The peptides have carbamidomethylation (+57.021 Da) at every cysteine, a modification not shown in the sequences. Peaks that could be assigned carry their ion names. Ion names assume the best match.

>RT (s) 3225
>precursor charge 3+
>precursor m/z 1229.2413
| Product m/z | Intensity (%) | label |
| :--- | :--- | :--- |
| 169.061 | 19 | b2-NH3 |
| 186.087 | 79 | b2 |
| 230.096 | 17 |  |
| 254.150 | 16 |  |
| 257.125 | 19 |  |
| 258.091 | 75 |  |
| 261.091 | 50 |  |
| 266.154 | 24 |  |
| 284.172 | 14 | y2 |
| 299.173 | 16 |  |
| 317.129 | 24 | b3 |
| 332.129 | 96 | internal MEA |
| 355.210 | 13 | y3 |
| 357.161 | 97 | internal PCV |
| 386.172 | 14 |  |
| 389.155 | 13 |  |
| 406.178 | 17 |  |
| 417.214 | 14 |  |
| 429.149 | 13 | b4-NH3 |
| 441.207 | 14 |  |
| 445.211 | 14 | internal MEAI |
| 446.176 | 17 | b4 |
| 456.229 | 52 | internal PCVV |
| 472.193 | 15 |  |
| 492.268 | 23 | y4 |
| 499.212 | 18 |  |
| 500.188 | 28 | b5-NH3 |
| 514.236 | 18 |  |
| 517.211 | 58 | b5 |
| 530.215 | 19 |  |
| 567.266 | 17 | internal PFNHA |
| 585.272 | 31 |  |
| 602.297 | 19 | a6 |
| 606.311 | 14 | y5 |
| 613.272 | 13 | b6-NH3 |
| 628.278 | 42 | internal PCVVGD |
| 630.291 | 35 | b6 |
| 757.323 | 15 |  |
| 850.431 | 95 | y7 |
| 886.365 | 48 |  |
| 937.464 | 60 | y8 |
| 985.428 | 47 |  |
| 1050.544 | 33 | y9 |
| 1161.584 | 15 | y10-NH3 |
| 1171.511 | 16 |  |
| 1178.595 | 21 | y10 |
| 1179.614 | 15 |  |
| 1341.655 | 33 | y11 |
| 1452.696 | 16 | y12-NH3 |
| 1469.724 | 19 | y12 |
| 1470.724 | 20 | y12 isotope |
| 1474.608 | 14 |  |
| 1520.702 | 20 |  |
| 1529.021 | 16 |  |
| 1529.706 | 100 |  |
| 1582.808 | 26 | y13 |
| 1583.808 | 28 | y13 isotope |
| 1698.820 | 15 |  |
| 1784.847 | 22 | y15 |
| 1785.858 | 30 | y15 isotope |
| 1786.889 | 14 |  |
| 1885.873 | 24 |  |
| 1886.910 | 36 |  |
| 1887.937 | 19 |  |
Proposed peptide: GQMEAIPCVVGDEEVWTSDIQYQLSPFNHAHK (prob. 99%)
Modified residues: only the fixed ones | Mass error: +1.2 ppm | Bond coverage: 17 of 31 | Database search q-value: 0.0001 | From protein: Delta-1-pyrroline-5-carboxylate dehydrogenase, mitochondrial (Aldh4a1, Q8CHT0) | Residues: 58-89 | Observed mass: 3684.702 Da

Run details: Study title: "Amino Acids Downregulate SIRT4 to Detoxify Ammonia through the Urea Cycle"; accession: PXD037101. The sample is from Mus musculus. Experimental condition: material: liver; extract: carbamyl-lysine peptide immunoenrichment. For digestion, trypsin was used. Measured on Orbitrap Fusion Lumos (HCD).